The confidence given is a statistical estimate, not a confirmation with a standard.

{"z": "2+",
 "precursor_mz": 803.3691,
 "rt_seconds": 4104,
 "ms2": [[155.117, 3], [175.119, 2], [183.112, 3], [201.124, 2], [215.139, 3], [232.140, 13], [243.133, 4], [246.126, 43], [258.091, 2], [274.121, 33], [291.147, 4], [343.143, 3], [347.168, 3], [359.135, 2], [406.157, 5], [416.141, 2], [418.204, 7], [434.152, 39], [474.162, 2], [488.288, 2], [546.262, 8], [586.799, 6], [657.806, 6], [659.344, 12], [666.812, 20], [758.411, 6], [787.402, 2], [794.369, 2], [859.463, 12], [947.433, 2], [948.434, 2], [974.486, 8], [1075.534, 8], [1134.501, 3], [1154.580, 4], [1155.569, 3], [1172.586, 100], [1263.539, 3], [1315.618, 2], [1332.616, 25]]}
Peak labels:
  1172.586 y11
  246.126 a2
  434.152 b3
  274.121 b2
  1332.616 y12
  666.812 y12^2
  232.140 y2
  859.463 y8
  659.344 y6
  974.486 y9
  546.262 y5
  1075.534 y10
  418.204 y4
  586.799 y11^2
  657.806 y12-H2O^2
  758.411 y7
  406.157 a3
  1154.580 y11-H2O
  183.112 internal-TV-H2O
  1155.569 y11-NH3
  347.168 y3
  474.162 internal-C(+57.02)PTD
  794.369 p-H2O^2
  359.135 internal-C(+57.02)PT
  201.124 internal-TV
  175.119 y1
  416.141 b3-H2O
  258.091 internal-C(+57.02)P
Interpretation: C(+57.02)LC(+57.02)PTDTVLQADGR
Assignment confidence: 99%
Mods: carbamidomethylation on C1 and carbamidomethylation on C3
Monoisotopic mass: 1604.7287 Da
Intensity explained: 91%
Bonds covered: 12 of 13
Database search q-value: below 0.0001
Protein match: Thrombomodulin (Thbd, A0A8C2LUW1)
Neutral mass: 1604.724 Da

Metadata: Organism of origin: Cricetulus griseus. Sample conditions: strain: CHO-K1 (monoclonal antibody producing); material: cells; medium: SFM-II; treatment: 37 °C (no shift). The protease here was trypsin. The peptide ions were fragmented by HCD; the mass spectrometer was Orbitrap Eclipse.